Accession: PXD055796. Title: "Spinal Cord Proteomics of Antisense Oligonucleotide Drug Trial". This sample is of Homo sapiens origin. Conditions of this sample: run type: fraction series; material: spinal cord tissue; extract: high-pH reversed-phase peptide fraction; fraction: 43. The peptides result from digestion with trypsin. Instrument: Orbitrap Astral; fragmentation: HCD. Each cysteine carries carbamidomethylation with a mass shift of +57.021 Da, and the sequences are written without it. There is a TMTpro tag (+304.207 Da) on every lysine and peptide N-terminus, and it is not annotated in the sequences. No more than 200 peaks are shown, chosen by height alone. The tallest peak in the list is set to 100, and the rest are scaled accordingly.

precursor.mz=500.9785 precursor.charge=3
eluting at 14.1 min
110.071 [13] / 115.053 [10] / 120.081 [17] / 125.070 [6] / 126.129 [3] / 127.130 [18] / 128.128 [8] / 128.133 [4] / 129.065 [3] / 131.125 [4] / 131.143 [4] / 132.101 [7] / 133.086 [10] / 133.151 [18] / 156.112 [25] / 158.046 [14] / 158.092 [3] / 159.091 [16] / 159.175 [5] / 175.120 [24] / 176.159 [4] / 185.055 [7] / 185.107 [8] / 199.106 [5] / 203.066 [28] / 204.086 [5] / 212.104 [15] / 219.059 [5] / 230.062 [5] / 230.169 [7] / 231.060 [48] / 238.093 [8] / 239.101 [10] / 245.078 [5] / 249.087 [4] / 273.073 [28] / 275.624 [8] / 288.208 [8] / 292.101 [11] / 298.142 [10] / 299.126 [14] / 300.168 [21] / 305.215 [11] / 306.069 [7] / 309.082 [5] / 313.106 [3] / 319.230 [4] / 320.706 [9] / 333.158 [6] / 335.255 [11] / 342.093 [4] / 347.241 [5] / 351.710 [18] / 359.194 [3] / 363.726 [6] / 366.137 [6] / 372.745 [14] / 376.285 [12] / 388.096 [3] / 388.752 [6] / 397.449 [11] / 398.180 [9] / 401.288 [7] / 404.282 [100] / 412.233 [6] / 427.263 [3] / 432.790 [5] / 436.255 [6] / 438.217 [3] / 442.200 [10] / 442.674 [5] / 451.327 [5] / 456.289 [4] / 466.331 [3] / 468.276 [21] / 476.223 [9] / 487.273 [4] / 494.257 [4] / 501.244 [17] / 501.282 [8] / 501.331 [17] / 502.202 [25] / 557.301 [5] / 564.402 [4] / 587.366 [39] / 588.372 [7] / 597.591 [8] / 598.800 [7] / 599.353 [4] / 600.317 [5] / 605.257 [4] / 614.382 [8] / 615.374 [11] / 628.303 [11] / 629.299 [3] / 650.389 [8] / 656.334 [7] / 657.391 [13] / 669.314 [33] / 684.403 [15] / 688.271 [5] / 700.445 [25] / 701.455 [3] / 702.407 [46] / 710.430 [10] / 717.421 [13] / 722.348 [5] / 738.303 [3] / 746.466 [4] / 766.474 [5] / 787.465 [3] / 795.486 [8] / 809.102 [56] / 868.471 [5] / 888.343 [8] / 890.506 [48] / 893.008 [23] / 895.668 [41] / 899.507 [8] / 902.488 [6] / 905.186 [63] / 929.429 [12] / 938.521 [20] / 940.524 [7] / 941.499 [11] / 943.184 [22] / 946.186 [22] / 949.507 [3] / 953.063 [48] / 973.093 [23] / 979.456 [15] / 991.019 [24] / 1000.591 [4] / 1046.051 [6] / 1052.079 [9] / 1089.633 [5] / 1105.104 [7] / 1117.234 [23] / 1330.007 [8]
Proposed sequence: VPNSVLWLLR (prob. 99%)
Modified residues: only the fixed ones; Molecular formula: C65[13C]7H118N16[15N]2O16; Calculated monoisotopic mass: 1499.9149 Da; Mass error: -0.8 ppm; Bonds covered: 9 of 9; Source protein: UDP-N-acetylglucosamine--peptide N-acetylglucosaminyltransferase 110 kDa subunit (OGT, O15294); Residues: 868-877; Species: Homo sapiens; Stretches of unproven order: none
Assigned peaks:
b1 404.282
b4 702.407
y4 587.366
y5 700.445
y1 175.120
reporter 127.130
reporter 133.151
immonium W 159.091
b4-H2O 684.403
a1 376.285
intact tag 305.215
b3 615.374
y2 288.208
reporter 128.128
y4 iso1 588.372
y3 401.288
reporter 128.133
y8 1000.591
reporter 131.143
reporter 126.129
y1-NH3 158.092
y5 iso1 701.455